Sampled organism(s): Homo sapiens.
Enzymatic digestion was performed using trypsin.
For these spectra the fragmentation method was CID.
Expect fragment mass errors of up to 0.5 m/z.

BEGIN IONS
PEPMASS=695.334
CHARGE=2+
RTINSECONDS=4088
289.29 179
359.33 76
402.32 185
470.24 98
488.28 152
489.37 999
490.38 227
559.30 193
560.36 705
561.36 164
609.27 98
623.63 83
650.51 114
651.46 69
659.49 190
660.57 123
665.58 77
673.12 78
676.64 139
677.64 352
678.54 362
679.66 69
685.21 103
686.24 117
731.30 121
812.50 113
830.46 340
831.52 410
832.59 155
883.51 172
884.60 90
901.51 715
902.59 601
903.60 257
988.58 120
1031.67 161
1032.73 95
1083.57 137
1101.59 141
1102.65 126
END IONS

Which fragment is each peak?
{"289.29": "y2", "402.32": "y3", "489.37": "y4", "560.36": "y5", "659.49": "y6", "831.52": "y7", "902.59": "y8", "1031.67": "y9", "1102.65": "y10", "359.33": "b4", "488.28": "b5", "559.30": "b6", "731.30": "b7", "830.46": "b8", "901.51": "b9", "988.58": "b10", "1101.59": "b11", "470.24": "b5-H2O", "812.50": "b8-H2O", "883.51": "b9-H2O", "1083.57": "b11-H2O", "686.24": "precursor-H2O^2", "490.38": "y4 M+1", "561.36": "y5 M+1", "832.59": "y7 M+1", "884.60": "b9-H2O M+1", "903.60": "y8 M+1", "1032.73": "y9 M+1"}

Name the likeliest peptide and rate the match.
1. ATDAEAD[Carbamidomethyl]VASLNR | probable

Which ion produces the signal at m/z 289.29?
Identity of m/z 289.29: y2 - the last 2 residues (NR), charge 1+.

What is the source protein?
Tropomyosin beta chain (TPM2, P07951), residues 78 to 90 (other genes whose proteins hold it: 1).